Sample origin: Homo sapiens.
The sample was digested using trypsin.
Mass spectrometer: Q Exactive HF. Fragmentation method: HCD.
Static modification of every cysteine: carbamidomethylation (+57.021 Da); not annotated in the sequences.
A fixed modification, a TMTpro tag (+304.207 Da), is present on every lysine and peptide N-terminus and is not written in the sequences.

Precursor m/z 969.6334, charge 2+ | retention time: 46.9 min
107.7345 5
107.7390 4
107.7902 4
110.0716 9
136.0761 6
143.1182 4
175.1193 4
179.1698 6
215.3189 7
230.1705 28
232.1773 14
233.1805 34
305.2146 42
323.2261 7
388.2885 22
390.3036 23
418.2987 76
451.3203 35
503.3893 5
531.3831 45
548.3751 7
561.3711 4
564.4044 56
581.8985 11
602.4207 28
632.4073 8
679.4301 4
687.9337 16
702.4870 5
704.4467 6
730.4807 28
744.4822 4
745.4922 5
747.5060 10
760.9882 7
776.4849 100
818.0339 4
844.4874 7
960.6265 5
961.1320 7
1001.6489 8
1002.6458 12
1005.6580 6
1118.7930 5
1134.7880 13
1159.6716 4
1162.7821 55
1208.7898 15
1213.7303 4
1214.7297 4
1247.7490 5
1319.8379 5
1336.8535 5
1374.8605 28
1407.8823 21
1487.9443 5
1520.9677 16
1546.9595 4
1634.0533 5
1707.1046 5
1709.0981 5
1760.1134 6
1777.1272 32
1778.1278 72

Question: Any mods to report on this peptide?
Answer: No, none.

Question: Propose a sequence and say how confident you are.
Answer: LIAQKPDLK
Assignment confidence: high, 99%
Close rivals: -

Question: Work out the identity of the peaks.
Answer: 305.2146: whole tag, 390.3036: a1, 418.2987: b1, 451.3203: y1, 503.3893: a2, 531.3831: b2, 561.3711: QK internal, 564.4044: y2, 581.8985: b5++, 602.4207: b3, 632.4073: AQK internal, 679.4301: y3, 687.9337: b7++, 702.4870: a4, 704.4467: y7++, 730.4807: b4, 744.4822: b8++, 745.4922: IAQK internal, 760.9882: y8++, 776.4849: y4, 960.6265: precursor-H2O++, 961.1320: precursor-H2O++ isotope, 1134.7880: a5, 1162.7821: b5, 1208.7898: y5, 1336.8535: y6, 1374.8605: b7, 1407.8823: y7, 1487.9443: b8, 1520.9677: y8

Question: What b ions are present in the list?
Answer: b1, b2, b3, b4, b5, b7 and b8.

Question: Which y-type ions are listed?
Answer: y1, y2, y3, y4, y5, y6, y7 and y8.

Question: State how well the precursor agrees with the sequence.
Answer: The m/z calculates to 969.6320, so the error is +1.4 ppm.